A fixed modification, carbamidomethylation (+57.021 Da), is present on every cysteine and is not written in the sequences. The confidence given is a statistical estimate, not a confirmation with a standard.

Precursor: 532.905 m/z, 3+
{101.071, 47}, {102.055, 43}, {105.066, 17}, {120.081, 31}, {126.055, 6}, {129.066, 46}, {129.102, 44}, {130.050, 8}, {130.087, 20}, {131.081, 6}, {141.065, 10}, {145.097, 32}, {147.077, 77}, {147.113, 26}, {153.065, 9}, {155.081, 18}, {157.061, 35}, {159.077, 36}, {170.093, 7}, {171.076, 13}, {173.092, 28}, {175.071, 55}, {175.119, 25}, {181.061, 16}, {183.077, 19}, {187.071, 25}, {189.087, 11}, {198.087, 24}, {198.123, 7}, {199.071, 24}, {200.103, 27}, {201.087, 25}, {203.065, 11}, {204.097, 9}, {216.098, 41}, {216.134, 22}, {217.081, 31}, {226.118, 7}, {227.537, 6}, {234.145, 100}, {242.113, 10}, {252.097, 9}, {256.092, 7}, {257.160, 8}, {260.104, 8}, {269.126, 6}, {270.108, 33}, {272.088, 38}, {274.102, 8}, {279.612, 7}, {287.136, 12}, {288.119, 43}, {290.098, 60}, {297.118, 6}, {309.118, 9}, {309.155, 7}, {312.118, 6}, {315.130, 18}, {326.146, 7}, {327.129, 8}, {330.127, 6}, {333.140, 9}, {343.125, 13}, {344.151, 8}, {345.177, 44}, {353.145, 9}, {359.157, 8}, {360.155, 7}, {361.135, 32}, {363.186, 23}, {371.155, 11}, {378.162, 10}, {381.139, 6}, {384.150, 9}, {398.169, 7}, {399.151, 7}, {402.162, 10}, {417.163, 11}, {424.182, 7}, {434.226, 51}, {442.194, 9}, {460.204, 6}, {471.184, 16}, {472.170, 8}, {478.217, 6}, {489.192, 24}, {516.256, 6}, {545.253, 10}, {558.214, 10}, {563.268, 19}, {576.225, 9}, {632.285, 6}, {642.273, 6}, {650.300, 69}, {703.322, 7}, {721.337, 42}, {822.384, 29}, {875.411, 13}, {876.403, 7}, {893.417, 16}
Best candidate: SSDAQSQATASEAESK
Assignment confidence: very high
PTMs: none | Chemical formula: C61H101N19O31 | Calculated mass: 1595.6911 Da | Intensity explained: 77% | Cleavages seen: 14 of 15 | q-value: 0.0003 | Taxon: Drosophila melanogaster | Order not shown by the fragments: none
Peak labels: Imm-Q at 101.071, Imm-E at 102.055, y1-H2O+ at 129.102, y1-NH3+ at 130.087, AS-CO internal at 131.081, AS-H2O internal at 141.065, a2+ at 147.077, y1+ at 147.113, b2-H2O+ at 157.061, AS internal at 159.077, y3-H2O++ at 173.092, b2+ at 175.071, EA-H2O internal at 183.077, DA internal at 187.071, SE-CO internal at 189.087, QS-H2O internal at 198.087, SE-H2O internal at 199.071, AQ internal at 200.103, EA internal at 201.087, SD internal at 203.065, QS internal at 216.098, y2-H2O+ at 216.134, SE internal at 217.081, y2+ at 234.145, SDA-H2O internal at 256.092, AQS-H2O internal at 269.126, ASE-H2O internal at 270.108, b3-H2O+ at 272.088, SDA internal at 274.102, AQS internal at 287.136, ASE internal at 288.119, b3+ at 290.098, EAE-H2O internal at 312.118, DAQ internal at 315.130, EAE internal at 330.127, a4+ at 333.140, b4-H2O+ at 343.125, y3-H2O+ at 345.177, ASEA internal at 359.157, b4+ at 361.135, y3+ at 363.186, SDAQ internal at 402.162, SEAE internal at 417.163, y4+ at 434.226, b5-H2O+ at 471.184, b5-NH3+ at 472.170, b5+ at 489.192, y5-H2O+ at 545.253, b6-H2O+ at 558.214, y5+ at 563.268, b6+ at 576.225, y6-H2O+ at 632.285, y6+ at 650.300, y7-H2O+ at 703.322, y7+ at 721.337, y8+ at 822.384, y9-H2O+ at 875.411, y9+ at 893.417

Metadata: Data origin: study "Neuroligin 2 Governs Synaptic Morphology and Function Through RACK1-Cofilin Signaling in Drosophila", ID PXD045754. Sample organism: Drosophila melanogaster. Recorded for this sample: extract: affinity pull-down. Proteins were digested with trypsin. The fragmentation method was HCD, and the measurements were made on Q Exactive.